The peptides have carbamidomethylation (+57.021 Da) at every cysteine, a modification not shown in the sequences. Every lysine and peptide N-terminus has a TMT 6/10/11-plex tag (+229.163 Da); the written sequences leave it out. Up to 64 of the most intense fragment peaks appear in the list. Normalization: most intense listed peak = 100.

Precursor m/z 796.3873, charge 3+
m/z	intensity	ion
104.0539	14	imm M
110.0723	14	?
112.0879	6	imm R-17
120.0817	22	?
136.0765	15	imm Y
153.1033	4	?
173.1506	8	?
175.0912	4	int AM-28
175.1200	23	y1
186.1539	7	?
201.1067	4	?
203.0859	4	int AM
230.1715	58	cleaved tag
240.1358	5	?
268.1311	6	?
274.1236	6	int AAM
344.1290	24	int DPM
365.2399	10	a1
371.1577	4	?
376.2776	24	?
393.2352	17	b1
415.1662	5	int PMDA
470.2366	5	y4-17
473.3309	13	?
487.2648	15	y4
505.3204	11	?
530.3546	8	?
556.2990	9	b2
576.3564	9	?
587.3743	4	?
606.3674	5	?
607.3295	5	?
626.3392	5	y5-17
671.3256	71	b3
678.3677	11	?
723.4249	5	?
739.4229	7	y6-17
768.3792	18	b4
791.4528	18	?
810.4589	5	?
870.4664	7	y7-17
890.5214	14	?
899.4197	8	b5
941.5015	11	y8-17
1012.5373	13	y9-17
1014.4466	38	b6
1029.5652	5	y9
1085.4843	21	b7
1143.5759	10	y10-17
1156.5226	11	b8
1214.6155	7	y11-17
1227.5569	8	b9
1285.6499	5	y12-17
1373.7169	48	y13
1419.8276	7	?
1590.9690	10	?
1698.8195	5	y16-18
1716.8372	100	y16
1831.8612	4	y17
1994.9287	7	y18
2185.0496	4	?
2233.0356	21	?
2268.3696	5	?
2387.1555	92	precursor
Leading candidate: YYDPMDAAAMAAMIRPNTR (confidence 0.99)
Modified residues: only the fixed ones | Error: -1.4 ppm | Explained intensity: 74% | Cleavages seen: 12 of 18 | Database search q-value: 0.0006 | From protein: Cystathionine beta-lyase (metC, Q0KBN9) | Taxon: Cupriavidus necator

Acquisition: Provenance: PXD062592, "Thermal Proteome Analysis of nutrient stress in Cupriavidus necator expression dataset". Sample origin: Cupriavidus necator H16. Sample details: strain: H16; material: cells. Cleaved with trypsin. Source instrument: Q Exactive. Fragment m/z values are singly charged equivalents where a charge could be assigned, and as recorded otherwise.